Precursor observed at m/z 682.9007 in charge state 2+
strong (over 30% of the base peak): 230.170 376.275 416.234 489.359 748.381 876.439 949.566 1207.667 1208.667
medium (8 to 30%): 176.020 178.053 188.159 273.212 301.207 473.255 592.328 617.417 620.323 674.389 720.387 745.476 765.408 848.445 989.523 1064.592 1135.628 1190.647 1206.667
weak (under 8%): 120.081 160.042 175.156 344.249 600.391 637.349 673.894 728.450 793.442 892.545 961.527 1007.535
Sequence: [TMT6plex]-ADGFQQLK[TMT6plex]
Probability: 0.99
Molecular formula: C56[13C]8H103N13[15N]2O17; Theoretical neutral mass: 1363.7865 Da; Error: +0.2 ppm; Matched intensity: 76%; Cleavages seen: 7 of 7; Order not shown by the fragments: none
Fragment assignments:
  376.275 y1+
  489.359 y2+
  617.417 y3+
  745.476 y4+
  892.545 y5+
  949.566 y6+
  1064.592 y7+
  301.207 b1+
  416.234 b2+
  473.255 b3+
  620.323 b4+
  748.381 b5+
  876.439 b6+
  989.523 b7+
  600.391 y3-NH3+
  728.450 y4-NH3+
  273.212 a1+
  592.328 a4+
  720.387 a5+
  848.445 a6+
  961.527 a7+
  673.894 precursor-H2O++
  674.389 precursor-NH3++
  120.081 imm(F)
  230.170 whole tag

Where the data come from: Digestion was done with trypsin.